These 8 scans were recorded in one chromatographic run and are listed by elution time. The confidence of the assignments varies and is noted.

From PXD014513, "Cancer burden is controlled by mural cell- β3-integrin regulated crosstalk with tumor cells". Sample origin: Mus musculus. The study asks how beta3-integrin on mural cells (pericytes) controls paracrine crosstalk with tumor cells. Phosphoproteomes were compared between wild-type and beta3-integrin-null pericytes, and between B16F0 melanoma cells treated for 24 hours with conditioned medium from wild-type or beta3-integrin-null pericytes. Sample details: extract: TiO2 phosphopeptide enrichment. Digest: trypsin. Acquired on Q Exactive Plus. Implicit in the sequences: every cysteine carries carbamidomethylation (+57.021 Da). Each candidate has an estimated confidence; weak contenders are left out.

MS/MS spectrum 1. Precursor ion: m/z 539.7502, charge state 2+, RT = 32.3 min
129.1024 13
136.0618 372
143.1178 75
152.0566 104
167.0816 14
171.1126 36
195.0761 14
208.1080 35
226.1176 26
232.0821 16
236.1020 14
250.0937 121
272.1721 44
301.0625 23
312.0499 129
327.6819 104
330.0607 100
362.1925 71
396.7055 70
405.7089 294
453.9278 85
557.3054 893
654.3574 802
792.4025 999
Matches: no reliable match

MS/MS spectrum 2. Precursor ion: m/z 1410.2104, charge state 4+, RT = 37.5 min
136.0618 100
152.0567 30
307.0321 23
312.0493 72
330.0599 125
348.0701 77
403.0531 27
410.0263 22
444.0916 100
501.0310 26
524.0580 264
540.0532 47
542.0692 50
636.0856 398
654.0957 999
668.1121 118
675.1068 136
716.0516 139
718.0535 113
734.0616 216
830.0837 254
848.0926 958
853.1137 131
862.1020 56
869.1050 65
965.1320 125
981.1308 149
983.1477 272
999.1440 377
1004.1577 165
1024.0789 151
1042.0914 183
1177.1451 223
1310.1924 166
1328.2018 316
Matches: unassigned

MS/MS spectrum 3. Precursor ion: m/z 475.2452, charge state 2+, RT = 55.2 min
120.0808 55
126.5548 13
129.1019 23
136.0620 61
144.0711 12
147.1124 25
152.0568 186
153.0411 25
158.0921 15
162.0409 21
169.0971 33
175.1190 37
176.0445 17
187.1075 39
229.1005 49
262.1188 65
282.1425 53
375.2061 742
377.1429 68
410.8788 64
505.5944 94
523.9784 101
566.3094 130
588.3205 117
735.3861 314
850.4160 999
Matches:
1. VDFNVPMK	0.90
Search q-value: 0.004
Peak assignments:
ion	m/z
imm. F	120.0808
y_1-H2O	129.1019
y_1	147.1124
a_2	187.1075
int. PM	229.1005
int. FN	262.1188
y_3	375.2061
int. DFN	377.1429
y_5	588.3205
y_6	735.3861
y_7	850.4160

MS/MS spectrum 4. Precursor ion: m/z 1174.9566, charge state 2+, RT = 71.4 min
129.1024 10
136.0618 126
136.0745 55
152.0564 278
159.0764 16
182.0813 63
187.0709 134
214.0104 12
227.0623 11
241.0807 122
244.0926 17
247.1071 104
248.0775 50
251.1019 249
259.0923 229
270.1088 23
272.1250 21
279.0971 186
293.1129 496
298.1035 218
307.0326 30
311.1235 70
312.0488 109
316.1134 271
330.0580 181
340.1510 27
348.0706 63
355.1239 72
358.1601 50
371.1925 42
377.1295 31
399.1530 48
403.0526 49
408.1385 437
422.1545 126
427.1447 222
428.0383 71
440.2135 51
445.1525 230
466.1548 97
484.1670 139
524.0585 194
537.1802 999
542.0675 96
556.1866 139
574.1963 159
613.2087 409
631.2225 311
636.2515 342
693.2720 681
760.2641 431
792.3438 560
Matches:
1. DYEEVGVDSVEGEGEEEGEEY	0.90
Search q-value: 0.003
Peak assignments:
ion	m/z
imm. Y	136.0745
int. EG-CO	159.0764
y_1	182.0813
int. EG	187.0709
int. EE-H2O	241.0807
int. GEG	244.0926
a_2	251.1019
int. EE	259.0923
int. GVD	272.1250
b_2	279.0971
y_2-H2O	293.1129
int. EGE-H2O	298.1035
y_2	311.1235
int. EGE	316.1134
int. EEV-H2O	340.1510
int. EEV	358.1601
int. VGVD	371.1925
b_3	408.1385
y_3-H2O	422.1545
int. EGEE	445.1525
b_4	537.1802
b_5	636.2515
b_6	693.2720
b_7	792.3438

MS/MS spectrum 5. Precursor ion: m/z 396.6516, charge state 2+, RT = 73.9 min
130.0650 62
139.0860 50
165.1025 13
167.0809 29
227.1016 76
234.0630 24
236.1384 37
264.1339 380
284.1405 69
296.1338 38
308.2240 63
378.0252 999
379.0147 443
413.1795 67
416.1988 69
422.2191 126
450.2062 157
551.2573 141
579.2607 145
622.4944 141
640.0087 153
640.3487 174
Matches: not identified

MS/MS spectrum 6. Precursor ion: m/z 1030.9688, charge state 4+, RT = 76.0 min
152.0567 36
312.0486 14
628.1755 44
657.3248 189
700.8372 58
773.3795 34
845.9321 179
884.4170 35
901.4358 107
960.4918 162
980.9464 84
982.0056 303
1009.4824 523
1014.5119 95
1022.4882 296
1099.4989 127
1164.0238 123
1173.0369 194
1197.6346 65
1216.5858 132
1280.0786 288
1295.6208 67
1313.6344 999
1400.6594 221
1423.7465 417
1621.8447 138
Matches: none found

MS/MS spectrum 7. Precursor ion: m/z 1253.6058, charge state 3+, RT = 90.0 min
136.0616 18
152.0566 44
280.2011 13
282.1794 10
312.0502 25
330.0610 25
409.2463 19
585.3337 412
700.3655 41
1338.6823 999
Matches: unknown

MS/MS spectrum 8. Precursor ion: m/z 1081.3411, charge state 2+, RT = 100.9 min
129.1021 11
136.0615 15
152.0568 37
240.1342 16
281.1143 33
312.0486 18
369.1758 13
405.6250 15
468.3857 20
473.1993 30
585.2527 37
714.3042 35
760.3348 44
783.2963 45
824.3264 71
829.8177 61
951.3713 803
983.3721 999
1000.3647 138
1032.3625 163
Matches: not identified